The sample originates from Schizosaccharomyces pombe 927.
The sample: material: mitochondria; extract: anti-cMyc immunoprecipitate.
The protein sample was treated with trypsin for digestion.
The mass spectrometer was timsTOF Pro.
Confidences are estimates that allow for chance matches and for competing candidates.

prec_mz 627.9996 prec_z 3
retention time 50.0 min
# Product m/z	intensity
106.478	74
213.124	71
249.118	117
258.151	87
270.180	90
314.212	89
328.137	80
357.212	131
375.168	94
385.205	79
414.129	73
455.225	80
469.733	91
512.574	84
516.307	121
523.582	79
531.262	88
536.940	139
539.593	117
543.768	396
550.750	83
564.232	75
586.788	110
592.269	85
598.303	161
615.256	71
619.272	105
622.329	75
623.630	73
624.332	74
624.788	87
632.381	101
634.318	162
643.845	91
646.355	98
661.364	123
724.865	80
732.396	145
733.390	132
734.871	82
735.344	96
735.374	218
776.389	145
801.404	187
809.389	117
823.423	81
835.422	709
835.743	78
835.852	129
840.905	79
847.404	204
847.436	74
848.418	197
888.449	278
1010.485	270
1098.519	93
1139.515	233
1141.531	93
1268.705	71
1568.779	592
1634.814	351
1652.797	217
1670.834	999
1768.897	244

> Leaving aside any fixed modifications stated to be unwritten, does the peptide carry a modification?
No modifications to list.

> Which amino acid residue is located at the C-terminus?
Residue: lysine (K).

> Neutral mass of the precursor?
M = (m/z − 1.00728) × 3 = 1880.977 Da.

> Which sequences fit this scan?
LVTTTVKEYDSEQLQK
Conf.: 0.99

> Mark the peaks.
y2-NH3 258.151, b3 314.212, b5 516.307, precursor-NH3+++ 622.329, y10++ 634.318, y6 732.396, y13-NH3++ 776.389, y14++ 835.422, y7 847.404, y8 1010.485, y9 1139.515, y13 1568.779, y14-NH3 1652.797, y15 1768.897